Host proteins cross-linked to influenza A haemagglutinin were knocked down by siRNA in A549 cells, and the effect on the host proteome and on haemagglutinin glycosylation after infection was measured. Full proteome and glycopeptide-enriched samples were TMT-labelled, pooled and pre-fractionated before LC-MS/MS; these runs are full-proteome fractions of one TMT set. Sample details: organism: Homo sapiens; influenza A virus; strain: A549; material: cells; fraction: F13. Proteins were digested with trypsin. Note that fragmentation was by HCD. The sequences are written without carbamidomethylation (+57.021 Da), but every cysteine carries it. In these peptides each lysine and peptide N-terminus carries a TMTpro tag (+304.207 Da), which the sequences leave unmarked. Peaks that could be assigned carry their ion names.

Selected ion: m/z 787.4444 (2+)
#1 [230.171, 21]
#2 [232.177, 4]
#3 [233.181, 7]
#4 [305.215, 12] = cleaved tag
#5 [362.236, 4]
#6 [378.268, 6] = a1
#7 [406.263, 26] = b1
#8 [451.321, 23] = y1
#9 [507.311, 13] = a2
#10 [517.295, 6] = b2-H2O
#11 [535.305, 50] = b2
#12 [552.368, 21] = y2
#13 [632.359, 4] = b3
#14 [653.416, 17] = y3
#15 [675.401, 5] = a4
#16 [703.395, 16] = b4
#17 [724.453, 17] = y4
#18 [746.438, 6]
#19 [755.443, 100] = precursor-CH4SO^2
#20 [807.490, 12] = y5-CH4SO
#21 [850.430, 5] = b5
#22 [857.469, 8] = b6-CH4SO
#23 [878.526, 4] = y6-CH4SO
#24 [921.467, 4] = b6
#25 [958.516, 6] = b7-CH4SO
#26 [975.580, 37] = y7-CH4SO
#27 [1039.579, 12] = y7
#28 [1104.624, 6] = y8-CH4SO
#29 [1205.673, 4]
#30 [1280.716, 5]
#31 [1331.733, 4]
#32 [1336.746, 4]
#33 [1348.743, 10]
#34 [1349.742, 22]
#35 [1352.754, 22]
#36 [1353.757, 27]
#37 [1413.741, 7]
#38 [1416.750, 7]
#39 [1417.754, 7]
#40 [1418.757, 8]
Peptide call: TEPAM(+15.99)ATTK (confidence 0.99)
Precursor mass error: +4.1 ppm
Explained intensity: 71%
Backbone bonds with an ion: 8 of 8
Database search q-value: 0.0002
From protein: E3 ubiquitin-protein ligase RBBP6 (RBBP6, Q7Z6E9)
Order taken from the database: none